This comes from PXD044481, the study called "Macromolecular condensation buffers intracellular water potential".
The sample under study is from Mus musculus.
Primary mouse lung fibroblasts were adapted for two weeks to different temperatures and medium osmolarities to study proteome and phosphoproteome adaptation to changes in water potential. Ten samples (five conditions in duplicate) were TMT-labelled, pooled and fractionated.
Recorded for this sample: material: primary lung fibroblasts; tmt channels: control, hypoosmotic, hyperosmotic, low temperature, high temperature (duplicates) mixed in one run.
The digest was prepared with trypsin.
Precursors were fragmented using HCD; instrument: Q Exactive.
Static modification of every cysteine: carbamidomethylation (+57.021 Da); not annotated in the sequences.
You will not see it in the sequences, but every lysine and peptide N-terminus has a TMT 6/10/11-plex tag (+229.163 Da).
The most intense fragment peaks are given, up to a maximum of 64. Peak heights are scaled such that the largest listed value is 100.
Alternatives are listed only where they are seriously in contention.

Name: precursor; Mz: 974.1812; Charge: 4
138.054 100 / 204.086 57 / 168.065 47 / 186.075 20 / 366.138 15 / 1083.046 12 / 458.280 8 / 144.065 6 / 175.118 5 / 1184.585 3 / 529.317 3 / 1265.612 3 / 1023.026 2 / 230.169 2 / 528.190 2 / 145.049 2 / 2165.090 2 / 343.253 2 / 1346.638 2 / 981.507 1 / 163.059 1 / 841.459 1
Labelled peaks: y1+ 175.118 | b1+ 343.253 | b2+ 458.280 | b3+ 529.317 | b6+ 841.459 | oxonium HexNAc fragment 138.054 | oxonium HexNAc fragment 144.065 | oxonium HexNAc-2H2O 168.065 | oxonium HexNAc-H2O 186.075 | oxonium HexNAc 204.086 | oxonium HexHexNAc 366.138 | oxonium Hex2HexNAc 528.190 | Y0++ 981.507 | Y1++ 1083.046 | Y2++ 1184.585 | Y3++ 1265.612 | Y4++ 1346.638 | Y1+ 2165.090 | cleaved tag 230.169
Best candidate: LDAPTNLQFVNETDR carrying about 1931 Da of N-glycan of unsettled composition, taking the precursor as the M+1 isotope peak
Confidence: fairly high